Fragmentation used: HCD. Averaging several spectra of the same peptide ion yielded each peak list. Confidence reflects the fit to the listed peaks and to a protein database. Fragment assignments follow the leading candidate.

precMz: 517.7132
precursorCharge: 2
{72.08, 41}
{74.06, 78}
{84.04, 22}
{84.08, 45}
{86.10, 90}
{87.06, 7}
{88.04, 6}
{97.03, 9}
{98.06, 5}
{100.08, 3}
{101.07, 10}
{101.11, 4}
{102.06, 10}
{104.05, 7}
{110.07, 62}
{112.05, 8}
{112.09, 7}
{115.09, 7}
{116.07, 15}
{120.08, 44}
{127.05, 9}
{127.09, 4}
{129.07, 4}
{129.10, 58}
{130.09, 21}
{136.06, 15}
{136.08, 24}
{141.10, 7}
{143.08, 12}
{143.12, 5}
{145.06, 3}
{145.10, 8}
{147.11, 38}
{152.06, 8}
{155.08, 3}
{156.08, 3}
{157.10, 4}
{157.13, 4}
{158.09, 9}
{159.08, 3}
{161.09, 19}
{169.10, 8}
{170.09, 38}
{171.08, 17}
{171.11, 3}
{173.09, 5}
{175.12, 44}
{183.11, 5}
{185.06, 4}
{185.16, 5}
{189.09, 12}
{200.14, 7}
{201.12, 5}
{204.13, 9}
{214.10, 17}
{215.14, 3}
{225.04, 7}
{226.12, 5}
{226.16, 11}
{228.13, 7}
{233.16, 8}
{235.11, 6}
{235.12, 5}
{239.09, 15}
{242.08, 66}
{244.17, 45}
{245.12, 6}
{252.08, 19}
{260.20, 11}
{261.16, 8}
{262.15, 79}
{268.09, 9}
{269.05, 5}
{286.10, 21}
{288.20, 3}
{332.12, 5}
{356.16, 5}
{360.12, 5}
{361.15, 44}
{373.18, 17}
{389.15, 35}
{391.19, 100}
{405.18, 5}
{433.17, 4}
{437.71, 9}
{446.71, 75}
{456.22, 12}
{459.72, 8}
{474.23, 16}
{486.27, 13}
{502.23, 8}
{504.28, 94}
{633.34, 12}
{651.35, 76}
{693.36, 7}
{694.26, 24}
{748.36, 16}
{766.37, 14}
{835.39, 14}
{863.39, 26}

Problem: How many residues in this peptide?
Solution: Length: 8 residues.

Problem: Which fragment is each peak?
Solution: y1 at 175.12 | y2 at 262.15 | y3 at 391.19 | y4 at 504.28 | y5 at 651.35 | y6 at 766.37 | b2 at 269.05 | y1-17 at 158.09 | y2-17 at 245.12 | y3-18 at 373.18 | y4-18 at 486.27 | y5-18 at 633.34 | y6-18 at 748.36 | y7-98 at 835.39 | b2-98 at 171.08 | b3-98 at 286.10 | b4-98 at 433.17 | a1 at 74.06 | immonium E-18 at 84.04 | immonium L/I at 86.10 | immonium D at 88.04 | immonium E at 102.06 | immonium R-17 at 112.09 | immonium F at 120.08

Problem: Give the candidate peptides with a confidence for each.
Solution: TS[+79.9663]DFIESR (95%)

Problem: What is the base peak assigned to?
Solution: m/z 391.19, ion y3, the last 3 residues (ESR), charge 1+.

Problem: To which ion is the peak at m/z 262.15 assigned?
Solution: The ion observed at m/z 262.15 is y2. It represents the last 2 residues (SR), charge 1+.

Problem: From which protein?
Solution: ADP-L-glycero-D-manno-heptose-6-epimerase (hldD, P67910), residues 124 to 131.

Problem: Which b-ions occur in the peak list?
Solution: b2.